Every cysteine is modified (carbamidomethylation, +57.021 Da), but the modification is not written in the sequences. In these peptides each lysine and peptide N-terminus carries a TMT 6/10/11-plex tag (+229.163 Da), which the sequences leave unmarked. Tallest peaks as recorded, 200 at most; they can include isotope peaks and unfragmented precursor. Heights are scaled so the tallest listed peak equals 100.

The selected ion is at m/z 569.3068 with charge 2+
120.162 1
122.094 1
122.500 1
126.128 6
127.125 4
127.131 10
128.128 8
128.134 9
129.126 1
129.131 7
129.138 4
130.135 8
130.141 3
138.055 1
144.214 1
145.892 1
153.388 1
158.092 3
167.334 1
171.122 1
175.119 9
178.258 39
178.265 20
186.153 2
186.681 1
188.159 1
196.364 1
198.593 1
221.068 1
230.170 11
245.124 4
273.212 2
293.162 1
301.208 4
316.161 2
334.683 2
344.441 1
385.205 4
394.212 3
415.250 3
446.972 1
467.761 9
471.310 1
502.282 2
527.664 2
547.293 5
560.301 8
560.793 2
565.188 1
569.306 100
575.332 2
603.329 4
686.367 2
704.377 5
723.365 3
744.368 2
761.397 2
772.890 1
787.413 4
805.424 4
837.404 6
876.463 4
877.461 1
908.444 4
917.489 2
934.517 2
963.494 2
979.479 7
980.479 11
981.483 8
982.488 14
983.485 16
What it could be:
* ANSTTTASR	99%
Modifications: only the fixed ones; Formula: C42[13C]4H81N14[15N]O18; Calculated mass: 1136.5989 Da; Precursor mass error: +0.2 ppm; Matched intensity: 58%; Cleavages seen: 8 of 8; Taxon: Cricetulus griseus; Neutral mass: 1136.599 Da
Fragment matches: tag reporter 126.128 | tag reporter 127.125 | tag reporter 127.131 | tag reporter 128.128 | tag reporter 128.134 | tag reporter 129.126 | tag reporter 129.131 | tag reporter 129.138 | tag reporter 130.135 | tag reporter 130.141 | y(1)-NH3 158.092 | y(1) 175.119 | cleaved tag 230.170 | y(2)-NH3 245.124 | a(1) 273.212 | b(1) 301.208 | y(3)-NH3 316.161 | b(2) 415.250 | b(3) 502.282 | parent-H2O 2+ 560.301 | parent-NH3 2+ 560.793 | parent 2+ 569.306 | a(4) 575.332 | b(4) 603.329 | b(5)-H2O 686.367 | b(5) 704.377 | y(7) 723.365 | b(6)-H2O 787.413 | b(6) 805.424 | y(8) 837.404 | b(7) 876.463 | b(7) iso1 877.461 | b(8) 963.494

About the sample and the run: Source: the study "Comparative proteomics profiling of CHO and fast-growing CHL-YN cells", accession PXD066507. The sample comes from Cricetulus griseus. Sample conditions: tmt channels: CHO-K1-IgG cells, CHL-YN-IgG cells, lung tissue (triplicates); fraction: 23. Enzymatic digestion was performed using trypsin. Instrument used: Orbitrap Fusion Lumos. Fragmentation used: HCD.